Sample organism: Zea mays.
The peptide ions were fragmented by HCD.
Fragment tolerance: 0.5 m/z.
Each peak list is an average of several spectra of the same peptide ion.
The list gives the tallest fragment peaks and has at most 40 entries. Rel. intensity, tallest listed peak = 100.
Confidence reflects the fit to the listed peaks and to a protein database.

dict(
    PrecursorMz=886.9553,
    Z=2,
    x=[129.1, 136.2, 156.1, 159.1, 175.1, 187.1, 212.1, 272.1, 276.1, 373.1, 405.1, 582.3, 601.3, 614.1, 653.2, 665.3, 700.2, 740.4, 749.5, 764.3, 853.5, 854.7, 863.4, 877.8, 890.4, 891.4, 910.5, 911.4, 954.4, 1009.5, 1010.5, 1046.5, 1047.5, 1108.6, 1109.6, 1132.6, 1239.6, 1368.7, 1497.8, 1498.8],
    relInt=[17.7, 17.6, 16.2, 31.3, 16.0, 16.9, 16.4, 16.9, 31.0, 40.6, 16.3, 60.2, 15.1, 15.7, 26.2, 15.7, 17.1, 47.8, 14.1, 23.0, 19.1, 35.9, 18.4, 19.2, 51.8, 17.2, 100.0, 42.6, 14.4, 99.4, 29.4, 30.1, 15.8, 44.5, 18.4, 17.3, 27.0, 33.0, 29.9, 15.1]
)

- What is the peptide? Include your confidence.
    M(ox)KEEMVVGLSAPGPVGR	0.99

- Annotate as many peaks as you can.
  {"y10": 910.5, "y11": 1009.5, "y6": 582.3, "y8": 740.4, "y12": 1108.6, "y10 13C": 911.4, "y14": 1368.7, "b2": 276.1, "y15": 1497.8, "y11 13C": 1010.5, "y13": 1239.6, "y7": 653.2, "b6": 764.3, "parent-H2O²⁺": 877.8, "y9": 853.5, "b7": 863.4, "y12 13C": 1109.6, "b3": 405.1, "y1": 175.1, "b5": 665.3, "y15 13C": 1498.8, "y15²⁺": 749.5}

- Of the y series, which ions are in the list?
  y1, y6, y7, y8, y9, y10, y11, y12, y13, y14 and y15.

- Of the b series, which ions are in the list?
  b2, b3, b5, b6 and b7.

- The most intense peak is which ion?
  The peak at m/z 910.5 comes from y10, that is, the last 10 residues (GLSAPGPVGR), charge 1+.

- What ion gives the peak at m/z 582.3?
  Peak m/z 582.3 -> y6: the last 6 residues (PGPVGR), charge 1+.